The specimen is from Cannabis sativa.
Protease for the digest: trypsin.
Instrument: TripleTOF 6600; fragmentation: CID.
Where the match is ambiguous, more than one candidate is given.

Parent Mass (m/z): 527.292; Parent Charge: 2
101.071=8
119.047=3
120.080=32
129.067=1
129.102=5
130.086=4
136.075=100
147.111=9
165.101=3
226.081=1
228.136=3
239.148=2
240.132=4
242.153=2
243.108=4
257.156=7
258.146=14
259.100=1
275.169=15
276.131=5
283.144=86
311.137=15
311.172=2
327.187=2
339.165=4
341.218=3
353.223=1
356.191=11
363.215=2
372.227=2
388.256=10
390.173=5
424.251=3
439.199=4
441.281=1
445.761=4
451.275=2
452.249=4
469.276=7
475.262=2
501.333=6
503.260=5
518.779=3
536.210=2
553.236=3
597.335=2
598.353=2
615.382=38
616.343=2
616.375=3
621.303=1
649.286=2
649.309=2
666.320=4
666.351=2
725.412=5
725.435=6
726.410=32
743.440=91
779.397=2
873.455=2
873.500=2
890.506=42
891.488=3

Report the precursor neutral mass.
The neutral mass is 1052.569 Da, from (m/z − 1.00728) × 2.

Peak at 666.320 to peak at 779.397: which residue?
Gap: 113.077 | Match: leucine or isoleucine (L/I) | Residue mass: 113.084

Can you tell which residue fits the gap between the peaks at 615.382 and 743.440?
Gap: 128.058 | Match: glutamine (Q) | Residue mass: 128.059

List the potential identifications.
YFQNLIQK
How sure: confident

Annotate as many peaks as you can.
136.08: imm. Y, 743.44: y(6), 283.14: a(2), 890.51: y(7), 615.38: y(5), 726.41: y(6)-NH3, 120.08: imm. F, 311.14: b(2), 275.17: y(2), 258.15: y(2)-NH3, 356.19: int. QNL, 388.26: y(3), 147.11: y(1), 101.07: imm. Q, 469.28: int. QNLI, 501.33: y(4), 276.13: int. FQ, 129.10: y(1)-H2O, 503.26: int. FQNL, 390.17: int. FQN, 445.76: y(7)^2+, 130.09: y(1)-NH3, 243.11: int. QN, 439.20: b(3), 666.32: b(5), 518.78: prec-NH3^2+, 341.22: int. NLI, 553.24: b(4), 598.35: y(5)-NH3, 536.21: b(4)-NH3, 779.40: b(6), 372.23: y(6)^2+, 649.31: b(5)-NH3, 873.50: y(7)-NH3

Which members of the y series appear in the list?
y1, y2, y3, y4, y5, y6 and y7.